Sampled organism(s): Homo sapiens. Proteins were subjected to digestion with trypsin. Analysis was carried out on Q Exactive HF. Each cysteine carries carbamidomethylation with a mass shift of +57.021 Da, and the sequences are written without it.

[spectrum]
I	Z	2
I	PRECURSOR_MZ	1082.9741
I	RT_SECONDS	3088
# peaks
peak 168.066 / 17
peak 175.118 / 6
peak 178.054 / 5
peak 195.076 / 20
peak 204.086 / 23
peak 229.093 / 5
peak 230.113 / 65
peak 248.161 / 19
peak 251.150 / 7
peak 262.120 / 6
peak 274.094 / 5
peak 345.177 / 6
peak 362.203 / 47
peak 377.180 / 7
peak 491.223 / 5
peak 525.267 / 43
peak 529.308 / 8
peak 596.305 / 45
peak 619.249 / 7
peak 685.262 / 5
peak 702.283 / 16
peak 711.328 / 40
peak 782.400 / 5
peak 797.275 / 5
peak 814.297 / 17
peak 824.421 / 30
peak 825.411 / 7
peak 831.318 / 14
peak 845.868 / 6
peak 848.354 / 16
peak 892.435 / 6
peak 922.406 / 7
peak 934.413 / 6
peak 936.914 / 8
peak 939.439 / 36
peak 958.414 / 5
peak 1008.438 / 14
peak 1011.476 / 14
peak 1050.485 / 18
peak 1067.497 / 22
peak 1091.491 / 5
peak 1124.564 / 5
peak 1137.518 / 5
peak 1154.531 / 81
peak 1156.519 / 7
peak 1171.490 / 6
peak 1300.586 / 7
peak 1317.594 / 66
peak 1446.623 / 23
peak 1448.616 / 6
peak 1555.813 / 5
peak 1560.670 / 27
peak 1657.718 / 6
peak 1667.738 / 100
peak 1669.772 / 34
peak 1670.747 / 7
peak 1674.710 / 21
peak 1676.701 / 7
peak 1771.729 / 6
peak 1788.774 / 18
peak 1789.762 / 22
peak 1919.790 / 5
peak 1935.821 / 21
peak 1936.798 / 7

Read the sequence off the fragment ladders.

For the precursor at m/z 1082.9741 in charge state 2+, the neutral mass is 2163.934 Da.

Reading the y ions from the C-terminus, with water plus a proton (19.018) as the start:
y2 248.161: +229.143 = tentatively K + T, order unknown
y3 362.203: +114.042 = N
y4 525.267: +163.064 = Y
y5 596.305: +71.038 = A
y6 711.328: +115.023 = D
y7 824.421: +113.093 = L/I
y8 939.439: +115.018 = D
y9 1067.497: +128.058 = Q
y10 1154.531: +87.034 = S
y11 1317.594: +163.063 = Y
y12 1446.623: +129.029 = E
y13 1560.670: +114.047 = N
y14 1674.710: +114.040 = N
y16 1935.821: +261.111 = tentatively F + N, order unknown
Step from the last y ion to MH+: 229.12 = tentatively Q + T, order unknown

b ladder from the N-terminus, baseline proton = 1.007:
b2 230.113: +229.106 = tentatively Q + T, order unknown
b3 377.180: +147.067 = F
b4 491.223: +114.043 = N
b? 848.354: +357.131 = a gap, left open

Together the steps give [229.106]FNNNEYSQDLDAYN[229.143], with each open stretch written as its mass. Any L could be I.

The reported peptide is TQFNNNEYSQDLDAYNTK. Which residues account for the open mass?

229.106 = TQ (calculated 229.106)
229.143 = TK (calculated 229.143)
The whole peptide comes to 2163.935 Da, against 2163.934 measured.

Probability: 99%
Peaks accounted for: 248.161 [y2]; 362.203 [y3]; 525.267 [y4]; 596.305 [y5]; 711.328 [y6]; 824.421 [y7]; 939.439 [y8]; 1067.497 [y9]; 1154.531 [y10]; 1317.594 [y11]; 1446.623 [y12]; 1560.670 [y13]; 1674.710 [y14]; 1788.774 [y15]; 1935.821 [y16]; 230.113 [b2]; 377.180 [b3]; 491.223 [b4]; 848.354 [b7]; 345.177 [y3-NH3]; 922.406 [y8-NH3]; 1050.485 [y9-NH3]; 1137.518 [y10-NH3]; 1300.586 [y11-NH3]; 1657.718 [y14-NH3]; 1771.729 [y15-NH3]; 702.283 [b6-NH3]; 831.318 [b7-NH3]; 229.093 [internal NN]; 262.120 [internal FN]